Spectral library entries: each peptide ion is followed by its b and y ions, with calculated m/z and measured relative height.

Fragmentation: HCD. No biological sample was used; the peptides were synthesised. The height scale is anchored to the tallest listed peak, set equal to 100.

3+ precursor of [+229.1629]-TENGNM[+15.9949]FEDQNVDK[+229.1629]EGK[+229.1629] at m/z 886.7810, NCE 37
* 331.218: 17 b1
* 376.276: 11 y1
* 433.297: 34 y2
* 460.302: 100 y4^2
* 517.816: 12 y5^2
* 562.340: 18 y3
* 567.350: 11 y6^2
* 574.303: 14 b3
* 624.372: 9 y7^2
* 631.325: 8 b4
* 688.401: 43 y8^2
* 745.368: 22 b5
* 745.914: 9 y9^2
* 810.436: 6 y10^2
* 883.970: 9 y11^2
* 892.403: 6 b6
* 919.598: 15 y4
* 1034.625: 15 y5
* 1049.002: 2 b14^2
* 1142.034: 2 b16^2
* 1247.736: 4 y7
* 1283.541: 5 b9

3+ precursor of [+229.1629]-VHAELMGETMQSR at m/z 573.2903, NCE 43
* 175.119: 18 y1
* 233.652: 100 b2^2
* 262.151: 8 y2
* 269.171: 50 b3^2
* 329.239: 51 b1
* 333.692: 79 b4^2
* 390.234: 11 b5^2
* 466.298: 95 b2
* 521.250: 12 y4
* 537.335: 30 b3
* 622.298: 26 y5
* 666.377: 52 b4
* 751.340: 8 y6
* 779.461: 8 b5
* 808.362: 46 y7
* 939.402: 21 y8
* 1052.486: 5 y9

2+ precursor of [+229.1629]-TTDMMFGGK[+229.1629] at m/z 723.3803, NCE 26
* 331.218: 19 b1
* 376.276: 11 y1
* 432.266: 8 b2
* 433.297: 5 y2
* 490.319: 29 y3
* 547.292: 100 b3
* 637.387: 25 y4
* 678.333: 18 b4
* 768.428: 21 y5
* 809.373: 22 b5
* 899.468: 86 y6
* 956.442: 21 b6
* 1013.463: 9 b7
* 1014.495: 15 y7
* 1070.485: 5 b8
* 1115.543: 27 y8

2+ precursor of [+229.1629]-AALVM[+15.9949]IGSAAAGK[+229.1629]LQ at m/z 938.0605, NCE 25
* 301.207: 27 b1
* 372.244: 36 b2
* 485.328: 64 b3
* 584.397: 73 b4
* 674.440: 27 y4
* 731.432: 27 b5
* 745.477: 27 y5
* 808.484: 55 b13^2
* 816.514: 36 y6
* 844.516: 64 b6
* 865.026: 100 b14^2
* 887.551: 27 y7
* 901.538: 18 b7
* 974.583: 18 y8
* 988.570: 9 b8
* 1031.605: 82 y9
* 1059.607: 18 b9
* 1130.644: 9 b10
* 1144.689: 27 y10
* 1201.681: 18 b11
* 1291.724: 27 y11
* 1390.793: 18 y12

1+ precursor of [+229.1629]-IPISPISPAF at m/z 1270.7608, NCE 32
* 237.123: 3 y2
* 334.176: 29 y3
* 343.254: 100 b1
* 421.208: 20 y4
* 440.307: 11 b2
* 553.391: 44 b3
* 631.345: 33 y6
* 640.423: 82 b4
* 718.377: 14 y7
* 737.476: 3 b5
* 850.560: 37 b6
* 928.514: 38 y9
* 937.592: 54 b7
* 1034.645: 1 b8
* 1105.682: 9 b9

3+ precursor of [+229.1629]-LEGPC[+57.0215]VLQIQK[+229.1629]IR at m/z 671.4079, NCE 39
* 175.119: 100 y1
* 288.203: 19 y2
* 323.234: 6 y3^2
* 343.254: 76 b1
* 387.263: 10 y4^2
* 443.805: 14 y5^2
* 472.297: 89 b2
* 507.835: 17 y6^2
* 529.318: 87 b3
* 564.377: 17 y7^2
* 613.911: 8 y8^2
* 626.371: 4 b4
* 645.461: 13 y3
* 693.926: 3 y9^2
* 742.453: 28 y10^2
* 770.963: 67 y11^2
* 773.519: 30 y4
* 786.402: 60 b5
* 835.485: 44 y12^2
* 863.010: 12 b11^2
* 885.470: 47 b6
* 919.552: 20 b12^2
* 998.554: 18 b7
* 1014.662: 28 y6
* 1126.613: 11 b8
* 1226.815: 6 y8
* 1239.697: 3 b9
* 1367.755: 2 b10
* 1386.845: 4 y9
* 1540.919: 2 y11

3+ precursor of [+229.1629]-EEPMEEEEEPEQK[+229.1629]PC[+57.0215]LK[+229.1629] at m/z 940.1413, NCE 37
* 359.213: 36 b1
* 373.725: 2 y4^2
* 376.276: 26 y1
* 488.255: 66 b2
* 489.360: 10 y2
* 552.354: 11 y5^2
* 585.308: 5 b3
* 616.383: 14 y6^2
* 649.390: 6 y3
* 716.349: 12 b4
* 729.431: 64 y8^2
* 746.443: 100 y4
* 793.952: 8 y9^2
* 845.391: 18 b5
* 858.474: 6 y10^2
* 922.995: 6 y11^2
* 974.434: 12 b6
* 987.516: 5 y12^2
* 1036.990: 14 b13^2
* 1052.038: 2 y13^2
* 1103.476: 10 b7
* 1103.701: 6 y5
* 1166.084: 13 y15^2
* 1230.606: 2 y16^2
* 1232.519: 10 b8
* 1361.562: 13 b9
* 1457.855: 7 y8

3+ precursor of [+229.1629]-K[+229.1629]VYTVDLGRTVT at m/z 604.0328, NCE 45
* 120.066: 4 y1
* 219.134: 3 y2
* 294.218: 44 b1^2
* 343.752: 30 b2^2
* 425.284: 31 b3^2
* 475.807: 35 b4^2
* 525.342: 11 b5^2
* 533.304: 6 y5
* 582.855: 100 b6^2
* 587.428: 12 b1
* 639.397: 6 b7^2
* 646.388: 48 y6
* 667.908: 7 b8^2
* 686.497: 3 b2
* 761.415: 7 y7
* 796.482: 2 b10^2
* 849.560: 3 b3
* 860.484: 5 y8
* 950.608: 2 b4
* 961.531: 5 y9
* 1124.595: 4 y10
* 1164.703: 3 b6
* 1223.663: 3 y11

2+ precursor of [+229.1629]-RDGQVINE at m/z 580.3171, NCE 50
* 148.060: 25 y1
* 262.103: 20 y2
* 343.693: 100 b4^2
* 386.271: 9 b1
* 393.227: 50 b5^2
* 449.769: 21 b6^2
* 501.298: 16 b2
* 506.790: 13 b7^2
* 558.320: 33 b3
* 686.378: 58 b4
* 785.447: 29 b5

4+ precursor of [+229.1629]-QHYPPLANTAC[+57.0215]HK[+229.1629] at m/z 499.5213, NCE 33
* 248.147: 21 b2^2
* 257.171: 8 y2^2
* 329.679: 22 b3^2
* 337.186: 6 y3^2
* 358.229: 20 b1
* 372.705: 2 y4^2
* 376.276: 20 y1
* 378.206: 6 b4^2
* 414.227: 20 y9^3
* 423.229: 4 y5^2
* 446.578: 56 y10^3
* 480.250: 5 y6^2
* 483.274: 2 b6^2
* 495.288: 100 b2
* 500.933: 2 y11^3
* 513.335: 17 y2
* 515.769: 18 y7^2
* 518.792: 2 b7^2
* 572.311: 13 y8^2
* 575.814: 3 b8^2
* 620.837: 57 y9^2
* 626.338: 2 b9^2
* 658.351: 34 b3
* 661.856: 2 b10^2
* 669.364: 59 y10^2
* 673.365: 12 y3
* 744.402: 6 y4
* 845.450: 3 y5
* 959.493: 2 y6
* 1030.530: 2 y7

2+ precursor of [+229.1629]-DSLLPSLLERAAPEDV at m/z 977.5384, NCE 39
* 118.086: 2 y1
* 345.197: 53 b1
* 362.156: 1 y3
* 432.229: 82 b2
* 459.209: 18 y4
* 530.246: 2 y5
* 545.313: 100 b3
* 658.397: 77 b4
* 677.401: 13 b10^2
* 712.919: 6 b11^2
* 748.438: 5 b12^2
* 755.450: 2 b5
* 757.384: 12 y7
* 842.482: 12 b6
* 861.485: 7 b14^2
* 886.427: 2 y8
* 918.999: 20 b15^2
* 955.566: 10 b7
* 999.511: 3 y9
* 1068.650: 5 b8
* 1112.595: 3 y10
* 1199.627: 4 y11
* 1296.679: 44 y12
* 1409.763: 9 y13
* 1522.848: 2 y14
* 1609.880: 11 y15

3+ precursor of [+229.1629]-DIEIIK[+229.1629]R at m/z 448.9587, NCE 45
* 175.119: 61 y1
* 266.692: 2 y2^2
* 323.234: 2 y3^2
* 345.197: 78 b1
* 379.776: 8 y4^2
* 444.297: 3 y5^2
* 458.281: 43 b2
* 500.839: 11 y6^2
* 532.377: 2 y2
* 587.324: 100 b3
* 645.461: 2 y3
* 700.408: 22 b4
* 758.545: 2 y4
* 813.492: 5 b5
* 887.588: 3 y5